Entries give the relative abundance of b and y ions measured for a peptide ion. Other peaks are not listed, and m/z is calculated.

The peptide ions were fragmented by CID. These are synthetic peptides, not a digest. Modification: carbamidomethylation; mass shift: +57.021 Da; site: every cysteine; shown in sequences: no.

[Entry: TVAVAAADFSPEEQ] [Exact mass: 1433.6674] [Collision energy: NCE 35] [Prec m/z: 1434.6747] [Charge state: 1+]
ProductMz | int | annotation
502.214 | 0.31 | y4
513.303 | 0.01 | b6
584.340 | 0.05 | b7
589.246 | 0.17 | y5
699.367 | 0.17 | b8
736.315 | 0.10 | y6
846.436 | 0.43 | b9
851.342 | 0.16 | y7
922.379 | 0.20 | y8
933.468 | 1.00 | b10
993.416 | 0.23 | y9
1030.520 | 0.03 | b11
1064.453 | 0.30 | y10
1159.563 | 0.10 | b12
1163.521 | 0.16 | y11
1234.559 | 0.28 | y12
1288.606 | 0.71 | b13
END

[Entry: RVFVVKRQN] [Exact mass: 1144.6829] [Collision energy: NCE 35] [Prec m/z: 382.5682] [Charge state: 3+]
ProductMz | int | annotation
209.114 | 0.03 | y3++
251.660 | 0.02 | b4++
256.177 | 0.04 | b2
273.161 | 0.19 | y4++
301.195 | 0.02 | b5++
322.696 | 0.13 | y5++
365.242 | 0.09 | b6++
372.230 | 0.03 | y6++
403.245 | 0.22 | b3
417.220 | 1.00 | y3
443.293 | 0.02 | b7++
445.764 | 0.04 | y7++
495.298 | 0.16 | y8++
502.314 | 0.70 | b4
545.315 | 0.56 | y4
601.382 | 0.57 | b5
644.384 | 0.10 | y5
729.477 | 0.07 | b6
END

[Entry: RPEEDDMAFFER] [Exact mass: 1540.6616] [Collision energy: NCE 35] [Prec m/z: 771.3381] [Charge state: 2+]
ProductMz | int | annotation
254.161 | 0.08 | b2
383.204 | 0.05 | b3
451.230 | 0.03 | y3
472.693 | 0.02 | b8++
512.246 | 0.07 | b4
546.227 | 0.01 | b9++
598.298 | 0.04 | y4
619.761 | 0.02 | b10++
627.273 | 0.37 | b5
669.336 | 0.04 | y5
693.288 | 0.05 | y11++
742.300 | 1.00 | b6
800.376 | 0.83 | y6
873.341 | 0.04 | b7
915.403 | 0.51 | y7
944.378 | 0.10 | b8
1030.430 | 0.10 | y8
1091.446 | 0.18 | b9
1159.472 | 0.15 | y9
1238.515 | 0.07 | b10
1288.515 | 0.15 | y10
1367.557 | 0.19 | b11
1385.568 | 0.19 | y11
END

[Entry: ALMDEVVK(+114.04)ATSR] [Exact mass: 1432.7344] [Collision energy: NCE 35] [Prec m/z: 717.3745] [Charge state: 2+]
ProductMz | int | annotation
262.151 | 0.18 | y2
316.169 | 0.06 | b3
363.199 | 0.29 | y3
388.225 | 0.03 | y6++
431.196 | 0.07 | b4
434.236 | 0.71 | y4
437.759 | 0.01 | y7++
500.760 | 0.04 | b8++
502.280 | 0.04 | y8++
536.279 | 0.01 | b9++
560.238 | 0.25 | b5
586.803 | 0.03 | b10++
625.314 | 0.60 | y10++
630.319 | 0.02 | b11++
659.307 | 0.40 | b6
676.374 | 1.00 | y5
681.856 | 0.07 | y11++
758.375 | 0.30 | b7
775.442 | 0.90 | y6
874.510 | 0.41 | y7
1000.513 | 0.41 | b8
1003.553 | 0.23 | y8
1071.550 | 0.20 | b9
1118.580 | 0.24 | y9
1172.598 | 0.19 | b10
1249.620 | 0.09 | y10
1259.630 | 0.06 | b11
END

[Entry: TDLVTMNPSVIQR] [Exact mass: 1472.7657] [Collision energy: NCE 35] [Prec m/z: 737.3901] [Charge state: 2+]
ProductMz | int | annotation
217.082 | 0.01 | b2
303.178 | 0.08 | y2
330.166 | 0.14 | b3
416.262 | 0.30 | y3
429.234 | 0.15 | b4
515.330 | 0.09 | y4
530.282 | 0.09 | b5
572.811 | 0.02 | y10++
602.362 | 0.07 | y5
629.353 | 0.10 | y11++
661.323 | 0.21 | b6
686.866 | 0.01 | y12++
699.415 | 1.00 | y6
775.365 | 0.22 | b7
813.458 | 0.63 | y7
872.418 | 0.04 | b8
944.498 | 0.27 | y8
959.450 | 0.03 | b9
1045.546 | 0.69 | y9
1058.519 | 0.13 | b10
1144.614 | 0.09 | y10
1171.603 | 0.09 | b11
1299.661 | 0.08 | b12
END

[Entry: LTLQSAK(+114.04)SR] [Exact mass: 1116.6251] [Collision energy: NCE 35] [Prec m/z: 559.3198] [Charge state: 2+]
ProductMz | int | annotation
175.119 | 0.02 | y1
215.139 | 0.11 | b2
262.151 | 0.18 | y2
328.223 | 0.02 | b3
395.712 | 0.09 | y6++
428.748 | 0.02 | b7++
452.254 | 0.65 | y7++
456.282 | 0.13 | b4
502.778 | 0.38 | y8++
504.289 | 0.32 | y3
543.314 | 0.07 | b5
575.326 | 0.36 | y4
614.351 | 0.05 | b6
662.358 | 1.00 | y5
790.417 | 0.49 | y6
856.489 | 0.15 | b7
903.501 | 0.23 | y7
943.521 | 0.04 | b8
1004.548 | 0.02 | y8
END

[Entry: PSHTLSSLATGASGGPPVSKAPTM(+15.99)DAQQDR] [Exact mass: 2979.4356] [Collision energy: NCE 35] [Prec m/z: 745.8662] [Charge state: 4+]
ProductMz | int | annotation
412.219 | 0.01 | b8++
423.199 | 0.01 | b4
440.185 | 0.01 | y7++
447.738 | 0.01 | b9++
490.709 | 0.02 | y8++
498.261 | 0.04 | b10++
520.588 | 0.02 | y14+++
526.772 | 0.06 | b11++
536.283 | 0.02 | b5
539.235 | 0.08 | y9++
546.263 | 0.02 | y4
552.939 | 1.00 | y15+++
562.291 | 0.11 | b12++
571.946 | 0.05 | y16+++
574.754 | 0.04 | y10++
590.953 | 0.02 | y17+++
605.807 | 0.18 | b13++
611.655 | 0.03 | b20+++
617.300 | 0.05 | y5
619.964 | 0.03 | y18+++
623.315 | 0.04 | b6
634.318 | 0.08 | b14++
635.334 | 0.05 | b21+++
638.801 | 0.03 | y11++
643.643 | 0.04 | y19+++
662.828 | 0.25 | b15++
667.685 | 0.01 | b22+++
682.317 | 0.07 | y12++
696.332 | 0.10 | y21+++
701.367 | 0.02 | b23+++
710.347 | 0.03 | b7
711.355 | 0.03 | b16++
720.011 | 0.06 | y22+++
731.851 | 0.01 | y13++
732.327 | 0.14 | y6
780.378 | 0.17 | y14++
786.717 | 0.02 | y24+++
809.415 | 0.03 | b18++
815.727 | 0.01 | y25+++
823.431 | 0.03 | b8
828.904 | 0.96 | y15++
852.931 | 0.03 | b19++
855.087 | 0.01 | b27+++
857.415 | 0.53 | y16++
879.362 | 0.02 | y7
885.926 | 0.91 | y17++
887.105 | 0.40 | y27+++
894.468 | 0.09 | b9
897.773 | 0.02 | b28+++
916.979 | 0.02 | b20++
929.442 | 0.50 | y18++
932.791 | 0.02 | y28+++
952.497 | 0.06 | b21++
961.802 | 0.08 | y29+++
964.960 | 0.13 | y19++
993.471 | 0.14 | y20++
995.516 | 0.05 | b10
1043.995 | 0.06 | y21++
1052.537 | 0.02 | b11
1077.463 | 0.04 | y9
1079.513 | 0.02 | y22++
1123.574 | 0.03 | b12
1267.628 | 0.01 | b14
1324.649 | 0.07 | b15
END